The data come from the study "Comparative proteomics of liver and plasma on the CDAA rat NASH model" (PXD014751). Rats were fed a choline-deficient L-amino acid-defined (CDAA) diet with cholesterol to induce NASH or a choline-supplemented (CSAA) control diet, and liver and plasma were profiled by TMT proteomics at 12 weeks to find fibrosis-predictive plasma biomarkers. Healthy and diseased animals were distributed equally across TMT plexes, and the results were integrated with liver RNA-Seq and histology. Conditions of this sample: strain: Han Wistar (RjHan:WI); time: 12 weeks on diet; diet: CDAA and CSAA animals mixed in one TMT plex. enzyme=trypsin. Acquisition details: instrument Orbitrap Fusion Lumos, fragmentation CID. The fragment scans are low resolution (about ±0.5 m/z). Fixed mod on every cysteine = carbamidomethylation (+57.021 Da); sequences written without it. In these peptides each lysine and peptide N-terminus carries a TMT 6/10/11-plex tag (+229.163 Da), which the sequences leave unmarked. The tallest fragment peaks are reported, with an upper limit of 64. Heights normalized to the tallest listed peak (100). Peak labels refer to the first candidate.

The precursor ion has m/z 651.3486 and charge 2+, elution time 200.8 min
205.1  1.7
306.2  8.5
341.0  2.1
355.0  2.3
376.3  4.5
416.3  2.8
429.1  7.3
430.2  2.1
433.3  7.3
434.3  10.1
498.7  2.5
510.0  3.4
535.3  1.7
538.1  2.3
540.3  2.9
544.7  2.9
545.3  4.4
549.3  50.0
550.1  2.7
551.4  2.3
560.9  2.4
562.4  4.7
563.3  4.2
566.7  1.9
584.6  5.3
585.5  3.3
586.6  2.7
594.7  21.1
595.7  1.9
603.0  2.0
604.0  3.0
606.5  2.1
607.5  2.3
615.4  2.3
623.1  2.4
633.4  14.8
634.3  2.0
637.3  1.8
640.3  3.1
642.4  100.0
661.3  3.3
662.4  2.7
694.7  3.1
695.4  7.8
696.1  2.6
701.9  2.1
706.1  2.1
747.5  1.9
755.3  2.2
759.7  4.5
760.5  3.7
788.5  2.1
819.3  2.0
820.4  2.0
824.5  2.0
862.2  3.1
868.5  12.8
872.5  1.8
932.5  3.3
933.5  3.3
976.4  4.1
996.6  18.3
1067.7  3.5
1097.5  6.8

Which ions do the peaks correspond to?
y1+: 205.1
y2+: 306.2
y3+: 434.3
y7+: 872.5
b2+: 430.2
b5+: 755.3
b6+: 868.5
b7+: 996.6
b8+: 1097.5
y3-H2O+: 416.3
p-H2O++: 642.4

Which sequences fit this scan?
1. AEPIDIQTW (confidence 0.99)

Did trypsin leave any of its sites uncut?
No missed cleavages.